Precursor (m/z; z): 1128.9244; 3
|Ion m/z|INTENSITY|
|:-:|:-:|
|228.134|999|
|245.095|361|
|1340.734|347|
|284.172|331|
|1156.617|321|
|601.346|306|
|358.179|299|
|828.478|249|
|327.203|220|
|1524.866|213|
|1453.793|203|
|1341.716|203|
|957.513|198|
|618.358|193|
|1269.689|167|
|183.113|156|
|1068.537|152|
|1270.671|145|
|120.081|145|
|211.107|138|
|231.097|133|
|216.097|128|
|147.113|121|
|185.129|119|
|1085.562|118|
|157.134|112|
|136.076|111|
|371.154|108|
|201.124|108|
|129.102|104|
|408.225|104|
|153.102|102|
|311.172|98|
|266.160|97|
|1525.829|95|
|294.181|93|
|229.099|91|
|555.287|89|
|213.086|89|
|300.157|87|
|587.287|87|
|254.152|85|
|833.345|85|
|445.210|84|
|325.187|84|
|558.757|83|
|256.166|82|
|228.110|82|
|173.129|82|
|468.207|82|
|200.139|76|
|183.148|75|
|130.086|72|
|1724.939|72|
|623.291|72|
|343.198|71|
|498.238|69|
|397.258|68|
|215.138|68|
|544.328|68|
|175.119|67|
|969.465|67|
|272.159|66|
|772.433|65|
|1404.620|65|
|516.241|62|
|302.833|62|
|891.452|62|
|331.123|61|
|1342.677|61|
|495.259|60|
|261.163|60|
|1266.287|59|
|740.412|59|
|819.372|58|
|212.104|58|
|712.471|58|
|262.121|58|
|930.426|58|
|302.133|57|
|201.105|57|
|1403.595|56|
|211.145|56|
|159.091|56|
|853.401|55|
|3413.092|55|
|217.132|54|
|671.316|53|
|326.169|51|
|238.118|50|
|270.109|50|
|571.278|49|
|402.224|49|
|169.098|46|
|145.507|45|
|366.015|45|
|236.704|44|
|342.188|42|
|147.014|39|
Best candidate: LNVPMLSAAM(ox)DTVTEASLAIALAQEGGIGFIHK - likely; LNVPM(ox)LSAAMDTVTEASLAIALAQEGGIGFIHK - unlikely
Same sequence; the site is what is uncertain.
Source protein: Inosine-5'-monophosphate dehydrogenase (guaB, B4EY60); Location: 40-72; Species: Proteus mirabilis
Identified fragments under the best match: 120.081 is imm. F; 129.102 is y1-H2O; 130.086 is y1-NH3; 147.113 is y1; 157.134 is int(LA-CO); 173.129 is int(LS-CO); 183.113 is int(LS-H2O); 185.129 is int(LA); 200.139 is a2; 201.105 is int(PM-CO); 201.124 is int(LS); 211.107 is b2-NH3; 213.086 is int(TE-H2O); 228.134 is b2; 229.099 is int(PM); 231.097 is int(TE); 254.152 is int(LSA-H2O); 256.166 is int(AIA); 266.160 is y2-H2O; 272.159 is int(LSA); 284.172 is y2; 302.133 is int(TEA); 311.172 is int(NVP); 327.203 is b3; 343.198 is int(LSAA); 397.258 is y3; 544.328 is y4; 555.287 is b5; 601.346 is y5; 828.478 is y8; 957.513 is y9; 1068.537 is y10-NH3; 1085.562 is y10; 1156.617 is y11; 1269.689 is y12; 1340.734 is y13; 1453.793 is y14; 1524.866 is y15; 1724.939 is y17

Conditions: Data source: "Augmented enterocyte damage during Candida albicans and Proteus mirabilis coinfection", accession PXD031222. The study's record names Candida albicans and Proteus mirabilis HI4320. Recorded for this sample: strain: HI4320; medium: KBM cell culture medium; treatment: none (unconditioned medium); time: 5 h. The peptides come from proteins digested with trypsin. Acquisition was done on Q Exactive HF.